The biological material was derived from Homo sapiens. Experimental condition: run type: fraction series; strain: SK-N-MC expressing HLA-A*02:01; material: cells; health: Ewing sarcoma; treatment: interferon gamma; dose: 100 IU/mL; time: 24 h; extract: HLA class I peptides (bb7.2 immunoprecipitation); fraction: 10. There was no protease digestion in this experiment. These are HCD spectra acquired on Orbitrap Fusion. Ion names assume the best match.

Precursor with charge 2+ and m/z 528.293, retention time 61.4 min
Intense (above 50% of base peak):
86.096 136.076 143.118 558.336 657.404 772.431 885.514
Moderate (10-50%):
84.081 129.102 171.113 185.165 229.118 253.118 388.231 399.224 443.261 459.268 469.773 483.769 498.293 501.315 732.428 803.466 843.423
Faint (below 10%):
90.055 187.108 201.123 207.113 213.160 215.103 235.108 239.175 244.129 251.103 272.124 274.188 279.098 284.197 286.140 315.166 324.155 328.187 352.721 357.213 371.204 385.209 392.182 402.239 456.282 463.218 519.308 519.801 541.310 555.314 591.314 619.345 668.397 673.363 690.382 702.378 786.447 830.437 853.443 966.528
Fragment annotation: 84.081 immonium K-NH3 | 86.096 immonium L/I | 90.055 y1 | 136.076 immonium Y | 185.165 a2 | 213.160 b2 | 235.108 y2-H2O | 253.118 y2 | 324.155 y3 | 357.213 int LKD | 392.182 int DYI | 402.239 b7++ | 456.282 b4 | 463.218 int DYIA | 483.769 b8++ | 619.345 b5 | 732.428 b6 | 786.447 b7-NH3 | 803.466 b7 | 843.423 y7 | 966.528 b8
Candidate: VLKDYIAYA, probability 99%
Chemical formula: C51H78N10O14
Calculated mass: 1054.5699 Da
Bond coverage: 6 of 8
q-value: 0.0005
From protein: DNA replication licensing factor MCM4 (MCM4, P33991)
Position in protein: 686-694
Taxon: Homo sapiens
Precursor neutral mass: 1054.571 Da
Order not fixed by the main ion series: V1-L2, K3-D4